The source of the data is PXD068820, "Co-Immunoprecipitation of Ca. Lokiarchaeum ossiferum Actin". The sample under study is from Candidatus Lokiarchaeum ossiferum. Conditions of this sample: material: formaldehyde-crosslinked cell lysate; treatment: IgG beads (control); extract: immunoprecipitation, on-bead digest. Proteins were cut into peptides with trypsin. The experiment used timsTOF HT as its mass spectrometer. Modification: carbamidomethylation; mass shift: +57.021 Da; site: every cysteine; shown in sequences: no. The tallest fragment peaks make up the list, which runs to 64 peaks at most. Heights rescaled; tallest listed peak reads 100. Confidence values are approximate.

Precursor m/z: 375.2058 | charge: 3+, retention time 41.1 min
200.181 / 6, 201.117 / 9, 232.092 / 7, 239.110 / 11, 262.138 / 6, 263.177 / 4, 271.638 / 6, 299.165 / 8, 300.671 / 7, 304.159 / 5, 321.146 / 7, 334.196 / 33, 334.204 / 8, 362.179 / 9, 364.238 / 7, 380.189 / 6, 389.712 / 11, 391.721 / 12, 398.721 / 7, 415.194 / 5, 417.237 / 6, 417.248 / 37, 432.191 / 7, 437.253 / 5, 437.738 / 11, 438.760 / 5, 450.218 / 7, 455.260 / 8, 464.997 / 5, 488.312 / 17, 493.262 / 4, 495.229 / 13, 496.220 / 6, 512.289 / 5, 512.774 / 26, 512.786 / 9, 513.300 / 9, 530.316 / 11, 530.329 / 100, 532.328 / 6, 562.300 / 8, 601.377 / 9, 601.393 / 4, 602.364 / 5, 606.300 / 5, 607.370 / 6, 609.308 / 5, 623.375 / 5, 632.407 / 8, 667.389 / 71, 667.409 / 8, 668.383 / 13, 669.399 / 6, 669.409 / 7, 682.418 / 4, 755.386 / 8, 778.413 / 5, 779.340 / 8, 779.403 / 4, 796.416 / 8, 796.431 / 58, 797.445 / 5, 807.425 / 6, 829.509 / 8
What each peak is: [(304.159, "y2 +ER"), (417.248, "y3 +I"), (530.329, "y4 +I"), (667.389, "y5 +H"), (334.196, "y5^2+"), (796.431, "y6 +E"), (398.721, "y6^2+"), (455.260, "y7^2+ +L"), (512.774, "y8^2+ +D"), (513.300, "y4-17"), (778.413, "y6-18"), (779.403, "y6-17"), (389.712, "y6-18^2+")]
Plausible peptides:
1. VDLEHIIER (confidence 0.99)
Modified residues: none | Formula: C49H82N14O16 | Calculated monoisotopic mass: 1122.6033 Da | Precursor error: -6.9 ppm | Explained intensity: 50% | Cleavages seen: 7 of 8 | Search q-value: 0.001 | Protein: 2-aminoethylphosphonate--pyruvate transaminase (NEF87_002045, A0ABY6HQH5) | Protein positions: 259-267 | Precursor neutral mass: 1122.596 Da | Order taken from the database: E8-R9